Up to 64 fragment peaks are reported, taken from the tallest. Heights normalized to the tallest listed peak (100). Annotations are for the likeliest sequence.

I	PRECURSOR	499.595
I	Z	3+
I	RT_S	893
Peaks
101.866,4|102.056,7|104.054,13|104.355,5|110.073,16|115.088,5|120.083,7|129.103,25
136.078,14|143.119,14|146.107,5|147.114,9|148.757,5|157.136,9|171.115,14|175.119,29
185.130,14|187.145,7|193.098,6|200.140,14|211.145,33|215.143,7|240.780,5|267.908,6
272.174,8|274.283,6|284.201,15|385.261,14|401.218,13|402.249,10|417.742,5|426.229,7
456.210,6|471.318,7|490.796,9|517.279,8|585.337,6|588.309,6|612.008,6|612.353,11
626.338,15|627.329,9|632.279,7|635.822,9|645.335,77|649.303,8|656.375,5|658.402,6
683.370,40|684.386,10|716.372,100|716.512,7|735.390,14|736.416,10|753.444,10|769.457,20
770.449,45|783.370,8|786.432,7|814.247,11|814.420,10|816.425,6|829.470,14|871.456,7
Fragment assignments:
175.119 y1 +R
401.218 y3 +PE
626.338 y5 +PQ
612.353 b5
683.370 b6 +A
814.420 b7 +M
871.456 b8 +G
588.309 b11-H2O²⁺
786.432 a7
102.056 imm. E
104.054 imm. M
Possible identities:
#1 QRVDLAMGPQPER 95%
Modified residues: none | Elemental formula: C62H105N21O20S | Species: Acididesulfobacillus acetoxydans | Precursor neutral mass: 1495.763 Da
Another precursor seems to contribute: GLIAGADVQR (2+, m/z 500.29): b2 171.115, b3 284.201, y3 402.249, y4 517.279, y6 645.335, y7 716.372

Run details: Organism of origin: Acididesulfobacillus acetoxydans. Cleaved with trypsin. Run on Orbitrap Exploris 480, fragmented with HCD.